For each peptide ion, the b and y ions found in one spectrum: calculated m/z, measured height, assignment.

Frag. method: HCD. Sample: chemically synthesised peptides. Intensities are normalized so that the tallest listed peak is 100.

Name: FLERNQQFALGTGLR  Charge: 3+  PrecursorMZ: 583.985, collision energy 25
175.119	4	y1
223.640	1	y4 2+
261.160	15	b2
288.203	1	y2
308.692	4	y6 2+
345.224	7	y3
390.202	2	b3
394.706	9	b6 2+
417.745	2	y8 2+
446.272	13	y4
458.735	33	b7 2+
481.775	1	y9 2+
503.294	100	y5
532.270	25	b8 2+
567.788	22	b9 2+
602.825	1	y11 2+
616.378	74	y6
624.330	4	b10 2+
652.841	1	b11 2+
660.346	5	b5
680.876	6	y12 2+
687.415	59	y7
745.397	55	y13 2+
788.405	12	b6
788.418	12	b14 2+
801.939	13	y14 2+
834.483	32	y8
916.464	21	b7
962.542	3	y9
1063.532	5	b8
1134.569	16	b9

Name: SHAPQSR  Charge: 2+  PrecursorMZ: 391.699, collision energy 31
175.119	13	y1
225.098	88	b2
296.135	29	b3
348.183	13	y6 2+
487.262	82	y4
558.299	100	y5

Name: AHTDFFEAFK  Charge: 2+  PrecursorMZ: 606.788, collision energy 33
147.113	21	y1
209.103	100	b2
294.181	18	y2
310.151	9	b3
360.161	1	b6 2+
365.218	18	y3
424.682	1	b7 2+
425.178	4	b4
460.201	1	b8 2+
494.261	7	y4
571.269	18	y9 2+
572.246	4	b5
641.329	5	y5
719.315	4	b6
788.398	9	y6
848.357	8	b7
903.425	12	y7
919.394	6	b8
1004.472	36	y8
1066.463	1	b9
1141.531	1	y9

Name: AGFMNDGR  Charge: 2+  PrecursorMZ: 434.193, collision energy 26
129.066	8	b2
175.119	2	y1
231.109	5	y4 2+
232.140	26	y2
276.134	23	b3
296.629	5	y5 2+
347.167	8	y3
370.163	17	y6 2+
398.674	2	y7 2+
461.210	74	y4
592.251	100	y5
739.319	20	y6
796.341	26	y7

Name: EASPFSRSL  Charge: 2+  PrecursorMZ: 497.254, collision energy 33
132.102	3	y1
201.087	18	b2
219.134	3	y2
288.119	3	b3
305.171	3	y5 2+
353.698	98	y6 2+
375.235	7	y3
397.214	10	y7 2+
462.267	55	y4
609.336	75	y5
706.388	100	y6
793.420	36	y7
864.457	5	y8

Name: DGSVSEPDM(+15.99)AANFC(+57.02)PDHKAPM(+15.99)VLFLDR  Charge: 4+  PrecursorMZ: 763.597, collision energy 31
173.056	20	b2
175.119	39	y1
260.088	67	b3
359.156	6	b4
403.230	5	y3
446.188	6	b5
503.773	14	y8 2+
550.298	11	y4
603.339	4	y10 2+
671.869	26	y11 2+
729.382	5	y12 2+
755.692	5	y19 3+
762.451	4	y6
777.909	30	y13 2+
794.034	7	y20 3+
826.385	100	y21 3+
857.924	14	y14 2+
898.410	8	y23 3+
931.458	16	y15 2+
988.479	21	y16 2+
1006.539	31	y8
1023.998	22	y17 2+
1059.517	14	y18 2+
1077.576	18	y9
1190.548	7	y20 2+
1239.074	6	y21 2+

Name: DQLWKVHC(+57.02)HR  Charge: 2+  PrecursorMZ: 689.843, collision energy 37
175.119	55	y1
244.093	100	b2
312.178	8	y2
357.177	23	b3
418.719	9	y6 2+
472.209	15	y3
511.759	16	y7 2+
609.267	45	y4
708.336	49	y5
770.420	6	b6
836.431	47	y6
1022.510	28	y7
1135.594	8	y8

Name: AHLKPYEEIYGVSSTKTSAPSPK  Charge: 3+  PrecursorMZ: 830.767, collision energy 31
209.103	85	b2
244.166	40	y2
322.187	78	b3
428.250	23	y4
484.745	18	b8 2+
687.367	16	y7
705.367	16	y14 2+
968.484	22	b8
1003.542	18	y10
1021.010	100	y19 2+
1085.057	43	y20 2+
1090.574	41	y11
1246.664	38	y13
1409.727	43	y14

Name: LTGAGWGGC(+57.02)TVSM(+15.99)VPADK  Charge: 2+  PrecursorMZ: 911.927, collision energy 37
147.113	6	y1
215.139	7	b2
262.140	23	y2
272.160	6	b3
333.177	10	y3
343.198	1	b4
400.219	2	b5
430.230	100	y4
529.298	11	y5
586.298	3	b6
643.320	2	b7
676.333	4	y6
763.365	13	y7
862.434	3	y8
963.482	3	y9
1123.512	2	y10
1180.534	2	y11
1237.555	7	y12
1480.656	1	y14

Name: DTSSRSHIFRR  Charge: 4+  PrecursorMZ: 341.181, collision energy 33
175.119	98	y1
239.648	5	y3 2+
296.190	23	y4 2+
324.526	5	y7 3+
353.537	31	y8 3+
364.719	20	y5 2+
382.548	100	y9 3+
408.235	30	y6 2+
416.230	17	y10 3+
478.288	21	y3
591.373	6	y4

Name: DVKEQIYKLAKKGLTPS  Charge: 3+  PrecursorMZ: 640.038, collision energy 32
106.050	1	y1
203.103	100	y2
215.103	6	b2
304.150	8	y3
343.198	2	b3
457.787	4	y9 2+
472.240	8	b4
521.835	4	y10 2+
559.316	6	b9 2+
600.299	7	b5
602.351	6	y6
603.366	4	y11 2+
658.882	1	b11 2+
659.908	2	y12 2+
713.383	8	b6
723.938	7	y13 2+
730.446	6	y7
788.459	19	y14 2+
801.483	15	y8
807.983	4	b14 2+
852.506	25	y15 2+
858.506	31	b15 2+
876.446	5	b7
914.567	8	y9
1042.662	4	y10
1188.662	1	b10
1205.725	2	y11